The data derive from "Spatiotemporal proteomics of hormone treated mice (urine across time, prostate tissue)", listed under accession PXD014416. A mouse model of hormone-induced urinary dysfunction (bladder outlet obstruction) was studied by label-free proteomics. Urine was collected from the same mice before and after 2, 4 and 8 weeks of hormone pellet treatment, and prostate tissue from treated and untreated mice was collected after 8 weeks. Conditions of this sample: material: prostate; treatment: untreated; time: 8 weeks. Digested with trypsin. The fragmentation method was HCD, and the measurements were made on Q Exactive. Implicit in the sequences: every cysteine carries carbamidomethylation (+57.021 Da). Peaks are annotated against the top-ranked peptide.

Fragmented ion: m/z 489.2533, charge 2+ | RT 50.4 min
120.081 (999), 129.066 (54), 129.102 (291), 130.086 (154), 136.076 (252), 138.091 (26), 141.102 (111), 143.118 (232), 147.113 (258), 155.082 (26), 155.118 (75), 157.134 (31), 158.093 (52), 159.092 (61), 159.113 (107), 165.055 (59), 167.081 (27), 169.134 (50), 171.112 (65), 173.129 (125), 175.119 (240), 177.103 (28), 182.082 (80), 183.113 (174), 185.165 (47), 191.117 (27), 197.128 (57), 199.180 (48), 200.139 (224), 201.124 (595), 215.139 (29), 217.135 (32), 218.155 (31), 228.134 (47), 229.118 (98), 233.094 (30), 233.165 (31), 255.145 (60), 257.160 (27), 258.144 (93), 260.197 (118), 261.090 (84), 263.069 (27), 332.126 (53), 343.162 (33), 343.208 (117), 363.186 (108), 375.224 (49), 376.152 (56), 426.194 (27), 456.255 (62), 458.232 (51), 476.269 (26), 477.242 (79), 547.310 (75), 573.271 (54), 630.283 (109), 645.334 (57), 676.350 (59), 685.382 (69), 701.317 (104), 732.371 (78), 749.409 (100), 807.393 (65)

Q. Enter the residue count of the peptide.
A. Length: 9 residues.

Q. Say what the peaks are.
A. 147.113 [y1 +K], 363.186 [y3 +SE], 476.269 [y4 +L], 547.310 [y5 +A], 676.350 [y6 +E], 807.393 [y7 +M], 171.112 [b2 +GL], 129.102 [y1-H2O], 130.086 [y1-NH3], 258.144 [y2-H2O], 143.118 [a2]

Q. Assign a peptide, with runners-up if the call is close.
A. GLMEALSEK, probability 99%